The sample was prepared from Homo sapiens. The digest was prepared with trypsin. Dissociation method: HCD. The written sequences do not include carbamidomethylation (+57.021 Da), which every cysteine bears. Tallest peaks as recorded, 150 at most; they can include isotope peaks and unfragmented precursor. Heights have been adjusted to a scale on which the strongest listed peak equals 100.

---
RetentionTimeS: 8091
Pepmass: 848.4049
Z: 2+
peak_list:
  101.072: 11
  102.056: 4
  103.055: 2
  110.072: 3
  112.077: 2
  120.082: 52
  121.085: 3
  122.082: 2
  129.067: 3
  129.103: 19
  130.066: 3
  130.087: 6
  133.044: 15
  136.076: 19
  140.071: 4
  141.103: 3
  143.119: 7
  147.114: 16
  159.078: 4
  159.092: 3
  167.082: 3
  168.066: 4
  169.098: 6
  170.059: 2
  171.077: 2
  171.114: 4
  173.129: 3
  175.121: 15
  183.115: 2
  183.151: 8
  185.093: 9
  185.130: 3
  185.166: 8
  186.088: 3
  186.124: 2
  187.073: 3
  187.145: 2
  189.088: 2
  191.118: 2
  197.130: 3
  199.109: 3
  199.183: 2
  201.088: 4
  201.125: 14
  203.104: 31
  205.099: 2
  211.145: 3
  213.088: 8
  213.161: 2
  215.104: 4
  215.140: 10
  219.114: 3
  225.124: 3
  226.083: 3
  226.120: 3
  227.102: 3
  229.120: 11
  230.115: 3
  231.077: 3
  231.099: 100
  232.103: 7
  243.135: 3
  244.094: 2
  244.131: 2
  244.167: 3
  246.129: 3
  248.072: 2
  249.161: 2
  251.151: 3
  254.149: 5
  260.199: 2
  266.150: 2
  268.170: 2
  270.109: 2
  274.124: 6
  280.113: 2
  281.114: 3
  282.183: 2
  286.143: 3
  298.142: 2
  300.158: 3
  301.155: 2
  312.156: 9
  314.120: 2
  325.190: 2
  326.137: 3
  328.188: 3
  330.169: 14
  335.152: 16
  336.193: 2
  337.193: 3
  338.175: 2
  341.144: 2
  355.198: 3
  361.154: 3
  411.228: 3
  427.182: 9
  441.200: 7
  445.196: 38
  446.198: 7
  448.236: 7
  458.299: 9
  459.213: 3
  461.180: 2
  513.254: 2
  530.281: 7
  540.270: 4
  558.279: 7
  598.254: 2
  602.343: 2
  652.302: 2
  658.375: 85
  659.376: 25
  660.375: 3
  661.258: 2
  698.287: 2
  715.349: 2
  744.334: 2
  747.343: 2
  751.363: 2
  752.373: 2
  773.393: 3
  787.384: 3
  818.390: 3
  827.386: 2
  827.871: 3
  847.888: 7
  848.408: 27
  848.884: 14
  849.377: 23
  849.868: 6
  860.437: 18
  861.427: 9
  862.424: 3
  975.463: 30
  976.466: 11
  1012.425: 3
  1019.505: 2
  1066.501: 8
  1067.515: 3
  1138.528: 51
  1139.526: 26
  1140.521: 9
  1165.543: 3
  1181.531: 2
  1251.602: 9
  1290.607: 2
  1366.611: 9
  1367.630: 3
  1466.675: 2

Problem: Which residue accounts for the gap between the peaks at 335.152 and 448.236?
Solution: Difference 113.084, in line with leucine or isoleucine (L/I) (residue mass 113.084).

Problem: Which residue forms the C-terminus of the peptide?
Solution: Arginine, i.e. R.

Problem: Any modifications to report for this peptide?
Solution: Yes, report deamidation on N7.

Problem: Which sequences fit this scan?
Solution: TEVDIYN[Deamidated]SDPLICR
Confidence: confident, 99%

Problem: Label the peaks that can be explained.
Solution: b2 231.099, y5 658.375, y9 1138.528, b4 445.196, a2 203.104, y8 975.463, precursor^2 848.408, y9 M+1 1139.526, y5 M+1 659.376, imm Y 136.076, y7 860.437, y2 335.152, imm C(cam) 133.044, y1 175.121, int EV-CO 201.125, b3 330.169, int EV 229.120, y8 M+1 976.466, y9 M+2 1140.521, b3-H2O 312.156, b4-H2O 427.182, y10 1251.602, b2-H2O 213.088, int PL-CO 183.151, b2 M+1 232.103, b5 558.279, b4 M+1 446.198, y3 448.236, int IC 274.124, imm E 102.056, int VD 215.104, b5-H2O 540.270, y5 M+2 660.375, int PL 211.145, int VDI 328.188, int IC-CO 246.129

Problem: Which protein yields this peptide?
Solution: Monoglyceride lipase (MGLL, Q99685), residues 189 to 202.

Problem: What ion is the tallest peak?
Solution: At m/z 231.099 the ion is b2, which denotes the first 2 residues (TE), charge 1+.

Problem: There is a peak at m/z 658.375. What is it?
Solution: m/z 658.375 corresponds to y5, i.e. the last 5 residues (PLICR), charge 1+.